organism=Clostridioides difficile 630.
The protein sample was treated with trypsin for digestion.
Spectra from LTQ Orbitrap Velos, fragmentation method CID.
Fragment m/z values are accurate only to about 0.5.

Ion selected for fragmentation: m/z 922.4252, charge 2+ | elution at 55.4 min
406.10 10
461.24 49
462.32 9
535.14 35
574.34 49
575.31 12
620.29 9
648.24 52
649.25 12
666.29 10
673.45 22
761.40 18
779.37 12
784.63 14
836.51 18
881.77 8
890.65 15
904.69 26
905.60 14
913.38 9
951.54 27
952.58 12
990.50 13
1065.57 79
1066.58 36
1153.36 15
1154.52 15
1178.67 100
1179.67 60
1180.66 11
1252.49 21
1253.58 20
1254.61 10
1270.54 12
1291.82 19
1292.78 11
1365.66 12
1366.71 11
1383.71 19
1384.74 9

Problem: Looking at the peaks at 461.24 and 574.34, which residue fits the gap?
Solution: The gap amounts to 113.10; the matching residue is leucine or isoleucine (L/I) at residue mass 113.08.

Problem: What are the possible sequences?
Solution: EM(+15.99)M(+15.99)EILNDYVIGQEK
Confidence in the match: almost certain, 99%
Alternatives: none in contention

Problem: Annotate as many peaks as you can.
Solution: 406.10 -> b3-H2O, 461.24 -> y4, 462.32 -> y4 isotope, 535.14 -> b4-H2O, 574.34 -> y5, 575.31 -> y5 isotope, 648.24 -> b5-H2O, 649.25 -> b5-H2O isotope, 666.29 -> b5, 673.45 -> y6, 761.40 -> b6-H2O, 779.37 -> b6, 784.63 -> y13²⁺, 836.51 -> y7, 913.38 -> p-H2O²⁺, 951.54 -> y8, 952.58 -> y8 isotope, 990.50 -> b8-H2O, 1065.57 -> y9, 1066.58 -> y9 isotope, 1178.67 -> y10, 1179.67 -> y10 isotope, 1252.49 -> b10-H2O, 1270.54 -> b10, 1291.82 -> y11, 1292.78 -> y11 isotope, 1365.66 -> b11-H2O, 1366.71 -> b11-H2O isotope, 1383.71 -> b11, 1384.74 -> b11 isotope